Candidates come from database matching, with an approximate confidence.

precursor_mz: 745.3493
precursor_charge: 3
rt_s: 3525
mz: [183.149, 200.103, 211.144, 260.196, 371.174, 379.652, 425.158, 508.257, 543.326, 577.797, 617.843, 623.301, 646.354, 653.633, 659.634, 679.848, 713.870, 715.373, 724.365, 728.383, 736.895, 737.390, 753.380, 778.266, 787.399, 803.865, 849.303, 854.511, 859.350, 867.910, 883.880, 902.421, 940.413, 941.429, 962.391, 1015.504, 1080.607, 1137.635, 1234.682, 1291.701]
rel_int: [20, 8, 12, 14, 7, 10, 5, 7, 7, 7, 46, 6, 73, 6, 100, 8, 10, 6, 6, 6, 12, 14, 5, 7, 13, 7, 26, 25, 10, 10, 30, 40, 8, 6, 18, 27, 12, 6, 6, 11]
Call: (ac)-SKPLC(cam)C(cam)SC(cam)ALLDSSHSELK (strong, 90%)
Modified residues: acetylation on the N-terminus, carbamidomethylation on C5, carbamidomethylation on C6 and carbamidomethylation on C8 | Theoretical neutral mass: 2233.0177 Da | Error: +3.7 ppm | Bonds covered: 8 of 18 | Neutral mass: 2233.026 Da | Order taken from the database: S1-K2, C6-L10, S13-E17, L18-K19
Annotation:
659.634 → y17(3+)
902.421 → y8
883.880 → y15(2+)
1015.504 → y9
260.196 → y2
787.399 → y7
940.413 → y16(2+)
371.174 → internal-PLC(cam)
508.257 → y9(2+)
803.865 → y14(2+)
778.266 → internal-PLC(cam)C(cam)SC(cam)
Probable co-eluting peptide: AQGPGPEPTLGPLTR, 2+, precursor 745.90. Ions: b2 200.103, y5 543.326, y8 854.511, y10 1080.607, y12 1234.682, y13 1291.701

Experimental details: The material is from Homo sapiens. How were the ions fragmented? By HCD.